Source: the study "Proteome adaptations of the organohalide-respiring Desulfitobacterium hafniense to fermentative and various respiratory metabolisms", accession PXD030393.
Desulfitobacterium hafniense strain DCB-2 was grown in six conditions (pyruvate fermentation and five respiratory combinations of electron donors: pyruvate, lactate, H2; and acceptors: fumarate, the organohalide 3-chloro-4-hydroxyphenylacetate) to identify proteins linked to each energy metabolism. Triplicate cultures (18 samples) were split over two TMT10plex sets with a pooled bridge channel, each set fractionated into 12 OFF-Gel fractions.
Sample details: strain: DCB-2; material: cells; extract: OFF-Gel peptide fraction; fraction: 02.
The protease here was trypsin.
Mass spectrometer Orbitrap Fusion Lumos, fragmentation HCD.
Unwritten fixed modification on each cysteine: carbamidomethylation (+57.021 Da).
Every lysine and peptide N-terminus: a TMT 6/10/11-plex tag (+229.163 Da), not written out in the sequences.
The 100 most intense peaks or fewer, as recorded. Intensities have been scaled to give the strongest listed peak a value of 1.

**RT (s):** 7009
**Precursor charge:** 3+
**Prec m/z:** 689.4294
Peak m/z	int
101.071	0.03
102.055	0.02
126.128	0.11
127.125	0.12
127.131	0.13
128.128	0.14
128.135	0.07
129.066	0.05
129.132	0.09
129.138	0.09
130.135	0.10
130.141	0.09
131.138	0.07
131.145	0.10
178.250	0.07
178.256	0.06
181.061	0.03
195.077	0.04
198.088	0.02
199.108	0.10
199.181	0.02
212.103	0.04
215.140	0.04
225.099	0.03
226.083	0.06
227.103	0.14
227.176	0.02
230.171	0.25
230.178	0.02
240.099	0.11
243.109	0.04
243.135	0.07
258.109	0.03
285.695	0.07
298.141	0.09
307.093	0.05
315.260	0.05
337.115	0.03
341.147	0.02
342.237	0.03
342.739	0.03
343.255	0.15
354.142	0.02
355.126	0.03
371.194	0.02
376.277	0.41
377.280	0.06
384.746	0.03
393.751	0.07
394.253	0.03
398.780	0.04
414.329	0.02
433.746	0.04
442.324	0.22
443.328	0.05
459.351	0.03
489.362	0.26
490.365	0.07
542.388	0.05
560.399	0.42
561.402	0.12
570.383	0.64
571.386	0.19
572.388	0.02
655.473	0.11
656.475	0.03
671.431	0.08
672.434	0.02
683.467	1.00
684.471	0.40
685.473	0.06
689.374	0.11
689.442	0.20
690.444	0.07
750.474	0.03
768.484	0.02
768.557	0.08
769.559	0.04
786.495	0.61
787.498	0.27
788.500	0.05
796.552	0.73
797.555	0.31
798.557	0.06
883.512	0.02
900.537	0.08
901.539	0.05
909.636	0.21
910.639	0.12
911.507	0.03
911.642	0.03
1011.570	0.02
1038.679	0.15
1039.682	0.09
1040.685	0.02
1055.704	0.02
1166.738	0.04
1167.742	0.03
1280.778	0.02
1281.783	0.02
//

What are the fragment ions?
101.071 Q immonium
102.055 E immonium
126.128 reporter
127.125 reporter
127.131 reporter
128.128 reporter
128.135 reporter
129.132 reporter
129.138 reporter
130.135 reporter
130.141 reporter
131.138 reporter
131.145 reporter
199.108 internal PE-CO
199.181 internal LI-CO
212.103 internal NP
215.140 internal IE-CO
227.103 internal PE
227.176 internal LI
230.171 whole tag
240.099 internal EQ-H2O
243.109 internal QN
243.135 internal IE
258.109 internal EQ
298.141 internal PEA
315.260 a1
341.147 internal NPE
343.255 b1
371.194 internal IEQ
376.277 y1
377.280 y1 13C
384.746 y5-H2O(2+)
393.751 y5(2+)
394.253 y5(2+) 13C
414.329 a2
442.324 b2
443.328 b2 13C
489.362 y2
490.365 y2 13C
542.388 a3
560.399 y3
561.402 y3 13C
570.383 b3
571.386 b3 13C
572.388 b3 13C2
655.473 a4
656.475 a4 13C
671.431 y4-H2O
672.434 y4-H2O 13C
683.467 b4
684.471 b4 13C
685.473 b4 13C2
768.484 y5-H2O
768.557 a5
769.559 a5 13C
786.495 y5
787.498 y5 13C
788.500 y5 13C2
796.552 b5
797.555 b5 13C
798.557 b5 13C2
883.512 y6-NH3
900.537 y6
901.539 y6 13C
909.636 b6
910.639 b6 13C
911.642 b6 13C2
1011.570 y7-NH3
1038.679 b7
1039.682 b7 13C
1040.685 b7 13C2
1166.738 b8
1167.742 b8 13C
1280.778 b9
1281.783 b9 13C

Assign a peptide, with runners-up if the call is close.
LVQLIIEQNPEALK
Confidence in the match: very strong

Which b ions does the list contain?
b1, b2, b3, b4, b5, b6, b7, b8 and b9.

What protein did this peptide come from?
Anti-sigma F factor (spoIIAB, B8FPM7), residues 64 to 77.

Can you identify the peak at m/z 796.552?
You are looking at b5 at m/z 796.552, which corresponds to the first 5 residues (LVQLI), charge 1+.

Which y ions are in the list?
y1, y2, y3, y5 and y6.